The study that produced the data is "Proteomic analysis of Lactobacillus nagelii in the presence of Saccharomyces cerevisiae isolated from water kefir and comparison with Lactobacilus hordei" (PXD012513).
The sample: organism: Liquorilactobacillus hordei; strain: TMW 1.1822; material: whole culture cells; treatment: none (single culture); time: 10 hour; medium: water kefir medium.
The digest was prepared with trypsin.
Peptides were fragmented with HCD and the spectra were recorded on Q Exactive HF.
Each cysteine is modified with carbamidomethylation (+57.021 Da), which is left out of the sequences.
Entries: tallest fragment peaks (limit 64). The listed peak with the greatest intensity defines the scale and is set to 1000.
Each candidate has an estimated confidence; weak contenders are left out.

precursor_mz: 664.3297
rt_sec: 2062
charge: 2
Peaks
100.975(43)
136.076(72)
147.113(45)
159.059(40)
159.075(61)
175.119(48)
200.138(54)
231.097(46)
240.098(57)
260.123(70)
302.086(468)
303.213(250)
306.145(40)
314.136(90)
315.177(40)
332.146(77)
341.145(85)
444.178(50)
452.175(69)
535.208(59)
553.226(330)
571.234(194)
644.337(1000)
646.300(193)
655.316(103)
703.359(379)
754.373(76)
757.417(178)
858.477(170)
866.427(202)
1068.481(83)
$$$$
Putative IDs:
  (-17.03)-QQTETIPEDKR 0.99
Elemental formula: C55H90N16O22
Calculated mass: 1326.6416 Da
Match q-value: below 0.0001
From protein: ABC transporter ATP-binding protein (BSQ49_06340, A0A3Q8CXK8)
Species: Liquorilactobacillus hordei
Measured neutral mass: 1326.645 Da
Assigned peaks:
175.119  y1
231.097  int TE
240.098  b2
303.213  y2
314.136  int TET-H2O
332.146  int TET
341.145  b3
452.175  b4-H2O
553.226  b5-H2O
571.234  b5
644.337  y5
655.316  parent-H2O^2
757.417  y6
858.477  y7